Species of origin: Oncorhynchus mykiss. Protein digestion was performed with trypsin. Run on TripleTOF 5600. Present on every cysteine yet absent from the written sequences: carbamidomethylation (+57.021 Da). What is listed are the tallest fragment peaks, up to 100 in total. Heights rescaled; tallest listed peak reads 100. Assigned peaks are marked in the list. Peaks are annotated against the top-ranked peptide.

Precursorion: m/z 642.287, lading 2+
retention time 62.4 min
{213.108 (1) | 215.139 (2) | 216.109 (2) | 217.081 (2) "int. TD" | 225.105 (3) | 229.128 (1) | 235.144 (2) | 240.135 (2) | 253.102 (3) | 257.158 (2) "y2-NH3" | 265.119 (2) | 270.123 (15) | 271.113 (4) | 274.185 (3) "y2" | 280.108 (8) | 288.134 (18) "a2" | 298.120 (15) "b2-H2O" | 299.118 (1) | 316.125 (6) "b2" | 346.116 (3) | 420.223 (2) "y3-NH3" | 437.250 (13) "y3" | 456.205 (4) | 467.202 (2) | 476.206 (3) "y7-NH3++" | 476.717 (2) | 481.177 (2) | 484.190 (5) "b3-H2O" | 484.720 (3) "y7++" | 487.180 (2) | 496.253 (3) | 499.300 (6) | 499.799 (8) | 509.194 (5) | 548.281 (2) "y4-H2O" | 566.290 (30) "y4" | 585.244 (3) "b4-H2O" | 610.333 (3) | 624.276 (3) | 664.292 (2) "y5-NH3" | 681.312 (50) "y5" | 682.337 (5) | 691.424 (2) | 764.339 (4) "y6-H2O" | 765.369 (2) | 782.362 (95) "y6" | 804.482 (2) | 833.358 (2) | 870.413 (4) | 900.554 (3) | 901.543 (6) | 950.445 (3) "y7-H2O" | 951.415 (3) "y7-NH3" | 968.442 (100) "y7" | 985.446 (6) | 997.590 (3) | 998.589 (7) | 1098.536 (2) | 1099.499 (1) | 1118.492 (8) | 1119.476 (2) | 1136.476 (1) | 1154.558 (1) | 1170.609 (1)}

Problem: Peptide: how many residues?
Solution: The peptide has 9 residues.

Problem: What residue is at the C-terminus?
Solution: R, arginine.

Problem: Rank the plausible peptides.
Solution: EWWTDEYVR (confident)

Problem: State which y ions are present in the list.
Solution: y2, y3, y4, y5, y6 and y7.

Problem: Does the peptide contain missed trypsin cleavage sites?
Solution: Missed cleavages: none.